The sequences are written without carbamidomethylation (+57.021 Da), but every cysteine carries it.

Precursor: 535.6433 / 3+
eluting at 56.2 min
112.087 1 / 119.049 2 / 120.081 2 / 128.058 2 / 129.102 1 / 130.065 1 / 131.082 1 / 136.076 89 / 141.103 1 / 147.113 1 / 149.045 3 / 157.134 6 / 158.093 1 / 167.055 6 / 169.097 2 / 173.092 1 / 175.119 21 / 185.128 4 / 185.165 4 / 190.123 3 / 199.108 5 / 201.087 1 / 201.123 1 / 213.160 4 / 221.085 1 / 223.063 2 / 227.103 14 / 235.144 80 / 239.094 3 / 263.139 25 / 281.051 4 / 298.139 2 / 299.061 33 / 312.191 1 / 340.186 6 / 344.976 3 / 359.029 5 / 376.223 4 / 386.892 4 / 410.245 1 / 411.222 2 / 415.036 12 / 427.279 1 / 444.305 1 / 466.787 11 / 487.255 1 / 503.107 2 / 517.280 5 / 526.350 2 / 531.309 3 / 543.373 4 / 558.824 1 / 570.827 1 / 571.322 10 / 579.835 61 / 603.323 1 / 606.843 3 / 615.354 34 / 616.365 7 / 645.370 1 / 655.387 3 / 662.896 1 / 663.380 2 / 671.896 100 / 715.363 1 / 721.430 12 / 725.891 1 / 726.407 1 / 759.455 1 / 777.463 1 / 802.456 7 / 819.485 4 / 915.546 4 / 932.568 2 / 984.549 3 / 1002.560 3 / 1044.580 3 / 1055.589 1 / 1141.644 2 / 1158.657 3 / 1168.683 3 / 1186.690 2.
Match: YVLAPEIFEVLRR, probability 99%
Modified residues: none
Monoisotopic mass: 1603.9086 Da
Precursor error: -0.3 ppm
Species: Frankia alni
Order not shown by the fragments: F8-E9, L11-R12
Fragment assignments:
Imm-R-17 112.087
Imm-F 120.081
Imm-Y 136.076
int. AP-28 141.103
int. LA-28 157.134
y1-17 158.093
int. AP 169.097
y1 175.119
int. LA 185.128
int. VL-28 185.165
int. PE-28 199.108
int. VL 213.160
int. PE 227.103
a2 235.144
b2 263.139
int. APE 298.139
int. PEI 340.186
b3 376.223
y6^2+ 410.245
int. LAPE 411.222
y3-17 427.279
y3 444.305
y7^2+ 466.787
int. PEIF 487.255
y4-17 526.350
y8^2+ 531.309
y4 543.373
y9-18^2+ 570.827
y9-17^2+ 571.322
y9^2+ 579.835
y10-17^2+ 606.843
y10^2+ 615.354
y5-17 655.387
y11-18^2+ 662.896
y11-17^2+ 663.380
y11^2+ 671.896
int. PEIFEV 715.363
y12^2+ 721.430
y6-17 802.456
y6 819.485
y7-17 915.546
y7 932.568
y8-17 1044.580
y9-17 1141.644
y9 1158.657

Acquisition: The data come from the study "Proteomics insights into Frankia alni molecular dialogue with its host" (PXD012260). Sample species: Frankia alni ACN14a. The sample: strain: ACN14a. Digested with trypsin. For these measurements the instrument was Q Exactive.